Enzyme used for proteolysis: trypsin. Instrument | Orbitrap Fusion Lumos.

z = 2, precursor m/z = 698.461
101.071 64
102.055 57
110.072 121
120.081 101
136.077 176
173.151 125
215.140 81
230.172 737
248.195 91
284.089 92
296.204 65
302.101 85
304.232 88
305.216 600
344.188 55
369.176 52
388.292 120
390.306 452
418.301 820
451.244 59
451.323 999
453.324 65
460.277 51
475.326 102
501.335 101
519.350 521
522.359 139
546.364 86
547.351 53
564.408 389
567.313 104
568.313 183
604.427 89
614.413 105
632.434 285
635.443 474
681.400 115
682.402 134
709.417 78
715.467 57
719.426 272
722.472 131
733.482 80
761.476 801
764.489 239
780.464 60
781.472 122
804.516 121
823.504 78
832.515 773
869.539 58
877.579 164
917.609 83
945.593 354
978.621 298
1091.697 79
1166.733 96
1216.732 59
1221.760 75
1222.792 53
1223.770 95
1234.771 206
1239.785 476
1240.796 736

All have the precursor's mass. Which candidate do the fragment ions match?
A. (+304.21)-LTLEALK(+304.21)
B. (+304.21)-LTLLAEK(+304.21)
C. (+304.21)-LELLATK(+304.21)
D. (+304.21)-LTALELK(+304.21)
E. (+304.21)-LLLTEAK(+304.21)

A fits best. Counting the matched b and y ions gives 12 for A, 8 for B, 5 for C, 8 for D and 5 for E.

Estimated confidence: 99%
Assignments:
* 102.055 = imm. E
* 215.140 = internal TL
* 305.216 = intact tag
* 390.306 = a1
* 418.301 = b1
* 451.323 = y1
* 501.335 = b2-H2O
* 519.350 = b2
* 564.408 = y2
* 632.434 = b3
* 635.443 = y3
* 733.482 = a4
* 761.476 = b4
* 764.489 = y4
* 804.516 = a5
* 832.515 = b5
* 877.579 = y5
* 917.609 = a6
* 945.593 = b6
* 978.621 = y6